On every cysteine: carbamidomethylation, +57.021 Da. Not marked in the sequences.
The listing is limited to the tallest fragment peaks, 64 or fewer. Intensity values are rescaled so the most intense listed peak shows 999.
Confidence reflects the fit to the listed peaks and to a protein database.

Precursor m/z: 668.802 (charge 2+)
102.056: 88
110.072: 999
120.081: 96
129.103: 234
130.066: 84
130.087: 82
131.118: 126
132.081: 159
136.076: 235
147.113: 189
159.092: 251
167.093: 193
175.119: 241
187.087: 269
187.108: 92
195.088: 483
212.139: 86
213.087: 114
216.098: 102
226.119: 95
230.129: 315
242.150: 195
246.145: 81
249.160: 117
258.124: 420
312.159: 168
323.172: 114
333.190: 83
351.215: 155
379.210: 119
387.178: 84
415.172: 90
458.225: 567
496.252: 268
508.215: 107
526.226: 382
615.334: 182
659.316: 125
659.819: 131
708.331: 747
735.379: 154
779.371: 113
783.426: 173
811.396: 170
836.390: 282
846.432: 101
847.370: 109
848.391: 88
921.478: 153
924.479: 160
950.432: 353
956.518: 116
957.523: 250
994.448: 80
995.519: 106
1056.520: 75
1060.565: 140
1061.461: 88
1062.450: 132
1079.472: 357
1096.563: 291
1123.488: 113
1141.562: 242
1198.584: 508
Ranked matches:
  AWENGAPDYTGR, probability 0.99
Mods: none | Monoisotopic mass: 1335.5844 Da | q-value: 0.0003 | Measured neutral mass: 1335.589 Da | Cleavage: one end was not made by the enzyme
Labelled peaks: y1 = 175.119; y3 = 333.190; y4 = 496.252; y6 = 708.331; y7 = 779.371; y8 = 836.390; y9 = 950.432; y10 = 1079.472; b2 = 258.124; y10-H2O = 1061.461; y10-NH3 = 1062.450; a2 = 230.129; GAP internal = 226.119; E immonium = 102.056; Y immonium = 136.076; W immonium = 159.092

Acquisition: Sample source (organism): Actinia fragacea. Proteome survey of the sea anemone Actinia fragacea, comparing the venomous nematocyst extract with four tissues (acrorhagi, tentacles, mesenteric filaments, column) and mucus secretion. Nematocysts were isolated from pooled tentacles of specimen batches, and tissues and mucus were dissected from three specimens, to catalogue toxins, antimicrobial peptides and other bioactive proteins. Sample details: extract: SDT buffer protein extract, trypsin digest. Digested with trypsin. Peptides were fragmented with HCD and the spectra were recorded on Q Exactive HF.